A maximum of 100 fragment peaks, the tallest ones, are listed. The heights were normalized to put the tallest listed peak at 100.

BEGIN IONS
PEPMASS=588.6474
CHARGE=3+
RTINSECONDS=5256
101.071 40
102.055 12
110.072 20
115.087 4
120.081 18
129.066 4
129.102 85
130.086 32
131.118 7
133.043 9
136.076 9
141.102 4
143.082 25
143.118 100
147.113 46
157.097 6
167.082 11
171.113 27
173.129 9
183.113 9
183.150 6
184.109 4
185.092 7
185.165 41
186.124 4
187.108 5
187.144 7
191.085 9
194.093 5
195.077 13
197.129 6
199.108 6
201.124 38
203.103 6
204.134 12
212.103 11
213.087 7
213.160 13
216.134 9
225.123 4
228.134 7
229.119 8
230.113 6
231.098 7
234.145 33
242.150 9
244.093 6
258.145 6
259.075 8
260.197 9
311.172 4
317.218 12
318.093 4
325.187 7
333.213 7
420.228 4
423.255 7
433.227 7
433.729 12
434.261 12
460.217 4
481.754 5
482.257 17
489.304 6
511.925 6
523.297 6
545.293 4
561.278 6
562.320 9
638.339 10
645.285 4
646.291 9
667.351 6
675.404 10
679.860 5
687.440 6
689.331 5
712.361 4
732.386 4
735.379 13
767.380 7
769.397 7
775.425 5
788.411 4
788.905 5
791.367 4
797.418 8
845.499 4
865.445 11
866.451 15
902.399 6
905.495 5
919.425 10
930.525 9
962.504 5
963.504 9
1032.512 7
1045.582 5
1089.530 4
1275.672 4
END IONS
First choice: GLQERFQTEIQTVSK
Confidence in the match: 0.99
Modifications: none | Molecular formula: C76H126N22O26 | Matched intensity: 42% | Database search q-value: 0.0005 | Protein: Aspartate--tRNA ligase, cytoplasmic (Dars1, Q922B2) | Position in protein: 316-330 | Species: Mus musculus | Neutral mass: 1762.920 Da | Order not fixed by the main ion series: G1-L2, Q3-Q7, T8-E9
Assigned peaks:
  147.113 y1+
  234.145 y2+
  333.213 y3+
  434.261 y4+
  562.320 y5+
  675.404 y6+
  905.495 y8+
  797.418 y13++
  171.113 b2+
  1089.530 b9+
  129.102 y1-H2O+
  130.086 y1-NH3+
  216.134 y2-H2O+
  545.293 y5-NH3+
  788.411 y13-H2O++
  788.905 y13-NH3++
  143.118 a2+
  561.278 int QERF
  101.071 immonium Q
  102.055 immonium E
  120.081 immonium F

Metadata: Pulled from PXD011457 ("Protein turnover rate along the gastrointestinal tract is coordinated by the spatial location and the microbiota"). Taxonomy: Mus musculus. Protease for the digest: trypsin. Precursor fragmentation: HCD.